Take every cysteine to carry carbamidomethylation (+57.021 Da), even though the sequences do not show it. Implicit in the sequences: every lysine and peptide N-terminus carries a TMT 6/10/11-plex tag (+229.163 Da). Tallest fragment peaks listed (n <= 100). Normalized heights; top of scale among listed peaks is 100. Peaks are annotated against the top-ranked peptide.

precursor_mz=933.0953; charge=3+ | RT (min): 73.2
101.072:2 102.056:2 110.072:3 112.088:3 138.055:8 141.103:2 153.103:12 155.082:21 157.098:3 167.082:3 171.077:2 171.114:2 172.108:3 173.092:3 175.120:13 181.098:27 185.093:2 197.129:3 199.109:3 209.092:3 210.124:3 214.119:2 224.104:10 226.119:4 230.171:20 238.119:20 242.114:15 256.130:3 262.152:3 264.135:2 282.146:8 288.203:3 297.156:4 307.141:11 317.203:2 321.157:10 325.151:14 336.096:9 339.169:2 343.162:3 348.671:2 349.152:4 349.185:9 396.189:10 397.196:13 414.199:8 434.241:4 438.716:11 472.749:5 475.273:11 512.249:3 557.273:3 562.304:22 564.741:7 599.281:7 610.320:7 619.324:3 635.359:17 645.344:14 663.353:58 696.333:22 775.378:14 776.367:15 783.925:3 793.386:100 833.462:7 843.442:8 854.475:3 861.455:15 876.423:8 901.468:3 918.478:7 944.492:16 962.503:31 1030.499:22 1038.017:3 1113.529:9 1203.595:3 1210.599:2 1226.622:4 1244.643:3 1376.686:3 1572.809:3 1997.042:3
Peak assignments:
mz,ion
112.088,R-NH3 immonium
155.082,internal-PG
157.098,internal-PS-CO
167.082,internal-PS-H2O
171.114,internal-TP-CO
173.092,internal-TA
175.120,y_1
181.098,internal-TP-H2O
185.093,internal-PS
199.109,internal-TP
224.104,internal-PGS-H2O
230.171,intact tag
238.119,internal-TPG-H2O
242.114,internal-PGS
256.130,internal-TPG
262.152,y_2
264.135,internal-PPS-H2O
282.146,internal-PPS
317.203,b_1
336.096,internal-T(+79.97)PG
343.162,internal-TPGS
348.671,y_6++
349.185,y_3
397.196,y_7++
414.199,internal-PGSTA
438.716,y_8-H3PO4++
475.273,b_3
512.249,y_4
562.304,b_4
564.741,y_10++
599.281,y_5
635.359,a_5
645.344,b_5-H2O
663.353,b_5
696.333,y_6
775.378,y_7-H2O
776.367,y_7-NH3
793.386,y_7
833.462,a_7
843.442,b_7-H2O
861.455,b_7
876.423,y_8-H3PO4
944.492,b_8-H2O
962.503,b_8
1030.499,y_10-H3PO4
Ranking:
* SGTSTPTTPGSTAIT(+79.97)PGT(+79.97)PPSYSSR [50%]
* SGTSTPTTPGST(+79.97)AITPGT(+79.97)PPSYSSR [30%]
* SGTSTPTTPGS(+79.97)TAITPGT(+79.97)PPSYSSR [15%]
Positional isomers that this scan does not fully resolve.
From protein: Microtubule-associated protein 2 (Map2, P20357); Protein positions: 1592-1616

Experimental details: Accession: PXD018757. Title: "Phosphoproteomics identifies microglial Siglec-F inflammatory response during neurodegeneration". Sample source (organism): Mus musculus. Sample conditions: method: TMT labelled, phosphopeptide enrichment, LC-MS/MS. Proteins were proteolysed with trypsin. Spectra were acquired by HCD fragmentation.